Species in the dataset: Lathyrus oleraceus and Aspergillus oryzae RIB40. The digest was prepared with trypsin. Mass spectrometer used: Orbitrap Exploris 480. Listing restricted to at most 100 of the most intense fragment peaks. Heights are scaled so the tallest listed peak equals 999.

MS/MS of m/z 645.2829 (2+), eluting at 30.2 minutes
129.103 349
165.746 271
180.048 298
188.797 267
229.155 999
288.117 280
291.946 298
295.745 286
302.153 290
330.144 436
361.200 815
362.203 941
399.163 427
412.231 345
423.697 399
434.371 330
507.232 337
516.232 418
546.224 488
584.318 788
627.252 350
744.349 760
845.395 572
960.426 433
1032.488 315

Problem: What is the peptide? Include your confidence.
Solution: [Gln->pyro-Glu]-QFADTC[Carbamidomethyl]TAAGHK 99%

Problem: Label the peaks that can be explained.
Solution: [(129.103, "y1-H2O"), (288.117, "internal-ADT"), (302.153, "a3"), (330.144, "b3"), (412.231, "y4"), (507.232, "y10-H2O++"), (516.232, "y10++"), (546.224, "b5"), (584.318, "y6"), (744.349, "y7"), (845.395, "y8"), (960.426, "y9")]

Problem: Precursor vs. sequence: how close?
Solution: m/z (calc) = 645.2826; error = +0.5 ppm.

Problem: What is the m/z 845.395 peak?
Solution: The ion observed at m/z 845.395 is y8. It represents the last 8 residues (TCTAAGHK), charge 1+.

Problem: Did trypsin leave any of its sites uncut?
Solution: No missed sites.

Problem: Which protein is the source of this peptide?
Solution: DNA, SC023 (AO090023000915, Q2UGA5, Aspergillus oryzae), residues 68 to 79.